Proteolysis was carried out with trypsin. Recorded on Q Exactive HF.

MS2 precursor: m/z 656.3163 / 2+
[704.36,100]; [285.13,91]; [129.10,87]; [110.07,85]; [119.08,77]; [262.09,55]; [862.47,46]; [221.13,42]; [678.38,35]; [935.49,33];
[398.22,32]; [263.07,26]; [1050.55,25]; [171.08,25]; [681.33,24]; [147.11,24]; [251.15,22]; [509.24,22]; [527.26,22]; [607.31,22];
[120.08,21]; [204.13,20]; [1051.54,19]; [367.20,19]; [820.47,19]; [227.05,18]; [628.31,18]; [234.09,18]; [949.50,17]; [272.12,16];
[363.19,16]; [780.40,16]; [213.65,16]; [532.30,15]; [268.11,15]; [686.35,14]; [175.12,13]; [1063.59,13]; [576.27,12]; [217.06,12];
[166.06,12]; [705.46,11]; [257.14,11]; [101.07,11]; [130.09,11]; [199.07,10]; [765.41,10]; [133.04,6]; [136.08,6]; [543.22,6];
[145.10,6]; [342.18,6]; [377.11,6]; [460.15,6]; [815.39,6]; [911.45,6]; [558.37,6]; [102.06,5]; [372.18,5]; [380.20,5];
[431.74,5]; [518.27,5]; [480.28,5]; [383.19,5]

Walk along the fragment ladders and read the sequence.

The precursor's neutral mass is 1310.618 Da, given m/z 656.3163 and charge 2+.

The y ions, taken from the C-terminus, build up from water plus a proton (19.018):
y1 147.11: +128.09 = K
y2 204.13: +57.02 = G
y3 367.20: +163.07 = Y
y4 480.28: +113.08 = L/I
y6 678.38: +198.10 = a gap consistent with P + T
y7 765.41: +87.03 = S
y8 862.47: +97.06 = P
y9 949.50: +87.03 = S
y10 1050.55: +101.05 = T
Subtracting the last y ion from MH+: 261.08 = a gap consistent with C(+57.02) + T, or M(+15.99) + N

Partial sequence: [261.08 Da]TSPS[198.10 Da]LYGK. L is written for L/I.

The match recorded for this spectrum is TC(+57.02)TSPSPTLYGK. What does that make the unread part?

- TC(+57.02): calculated 261.078, observed 261.08
- PT: calculated 198.100, observed 198.10
Peptide mass: 1310.618 Da (calculated).

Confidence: 99%
Assigned peaks:
mz,ion
129.10,y1-H2O
130.09,y1-NH3
133.04,imm(C(cam))
136.08,imm(Y)
147.11,y1
204.13,y2
234.09,a2
262.09,b2
272.12,int SPS
367.20,y3
383.19,int PSPT
431.74,y8 2+
480.28,y4
678.38,y6
765.41,y7
862.47,y8
949.50,y9
1050.55,y10
Probable second peptide in the scan: LSSNMVYQQSR, 2+, precursor 656.82. Ions: y1 175.12, y4 518.27, y5 681.33, y6 780.40, y7 911.45